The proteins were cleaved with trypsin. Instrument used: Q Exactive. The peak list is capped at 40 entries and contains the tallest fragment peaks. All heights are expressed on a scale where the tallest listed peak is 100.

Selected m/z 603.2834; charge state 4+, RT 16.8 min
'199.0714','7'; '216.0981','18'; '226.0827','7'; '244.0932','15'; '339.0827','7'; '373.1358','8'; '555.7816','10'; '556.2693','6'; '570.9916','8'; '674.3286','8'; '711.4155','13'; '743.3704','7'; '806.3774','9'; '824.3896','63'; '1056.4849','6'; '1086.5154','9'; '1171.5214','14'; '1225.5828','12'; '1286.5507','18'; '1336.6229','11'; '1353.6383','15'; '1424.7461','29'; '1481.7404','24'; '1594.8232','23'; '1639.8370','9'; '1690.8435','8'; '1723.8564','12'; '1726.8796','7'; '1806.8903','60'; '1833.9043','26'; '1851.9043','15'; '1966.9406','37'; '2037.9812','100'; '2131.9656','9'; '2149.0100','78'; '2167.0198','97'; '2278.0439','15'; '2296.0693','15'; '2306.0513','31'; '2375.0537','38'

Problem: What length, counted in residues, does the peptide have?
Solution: 21 amino acid residues.

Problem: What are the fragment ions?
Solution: 2037.9812: y(18); 2167.0198: y(19); 2149.0100: y(19)-18; 824.3896: y(7); 1966.9406: y(17); 1833.9043: y(16)-18; 1481.7404: y(13); 1594.8232: y(14); 216.0981: a(2); 244.0932: b(2); 1353.6383: y(12); 2278.0439: y(20)-18; 2296.0693: y(20); 1851.9043: y(16); 1225.5828: y(11); 1723.8564: y(15); 1336.6229: y(12)-17; 555.7816: y(10)^2+; 806.3774: y(7)-18; 373.1358: b(3); 226.0827: b(2)-18

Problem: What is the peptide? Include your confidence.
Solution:
* NEEADQEIKQDGTKPEENAHK | 99%

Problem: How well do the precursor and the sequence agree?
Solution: The calculated m/z comes out at 603.2834, for an error of 0.0 ppm.

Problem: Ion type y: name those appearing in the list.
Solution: y7, y10, y11, y12, y13, y14, y15, y16, y17, y18, y19 and y20.